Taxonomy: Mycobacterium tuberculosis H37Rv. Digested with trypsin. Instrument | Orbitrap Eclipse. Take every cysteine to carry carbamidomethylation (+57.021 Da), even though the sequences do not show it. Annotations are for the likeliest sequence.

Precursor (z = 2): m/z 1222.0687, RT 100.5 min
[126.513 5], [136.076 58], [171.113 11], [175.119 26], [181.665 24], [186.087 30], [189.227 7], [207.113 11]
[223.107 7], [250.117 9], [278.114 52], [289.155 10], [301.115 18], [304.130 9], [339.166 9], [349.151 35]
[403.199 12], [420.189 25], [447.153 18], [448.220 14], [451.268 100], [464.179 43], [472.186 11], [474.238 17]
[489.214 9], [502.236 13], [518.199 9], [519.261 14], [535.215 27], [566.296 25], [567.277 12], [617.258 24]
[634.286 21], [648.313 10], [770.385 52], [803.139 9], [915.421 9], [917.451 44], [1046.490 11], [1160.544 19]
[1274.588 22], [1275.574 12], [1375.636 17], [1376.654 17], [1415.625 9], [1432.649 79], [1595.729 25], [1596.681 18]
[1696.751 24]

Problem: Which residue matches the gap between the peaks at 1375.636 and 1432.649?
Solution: It works out to 57.013, which fits glycine (G) (residue mass 57.021).

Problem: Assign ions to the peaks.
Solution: 175.119 = y(1) +R; 451.268 = y(3) +YL; 566.296 = y(4) +D; 770.385 = y(6) +GF; 917.451 = y(7) +F; 1046.490 = y(8) +E; 1160.544 = y(9) +N; 1274.588 = y(10) +N; 1375.636 = y(11) +T; 1432.649 = y(12) +G; 1595.729 = y(13) +Y; 1696.751 = y(14) +T; 171.113 = b(2) +VA; 448.220 = b(4) +YN; 519.261 = b(5) +A; 634.286 = b(6) +D; 1415.625 = y(12)-NH3; 502.236 = b(5)-NH3; 617.258 = b(6)-NH3; 186.087 = int NA; 278.114 = int YN; 301.115 = int NAD; 349.151 = int AYN; 420.189 = int AYNA; 464.179 = int YNAD; 136.076 = Imm-Y

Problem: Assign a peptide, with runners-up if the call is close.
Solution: VAYNADITYGTNNEFGFDYLR
Confidence in the match: 99%

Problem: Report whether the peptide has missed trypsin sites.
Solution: It has none.

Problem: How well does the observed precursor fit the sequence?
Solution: The error is +4.1 ppm relative to the theoretical m/z of 1222.0637.

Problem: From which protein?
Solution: Protein translocase subunit SecA 1 (secA1, P9WGP5), residues 167 to 187.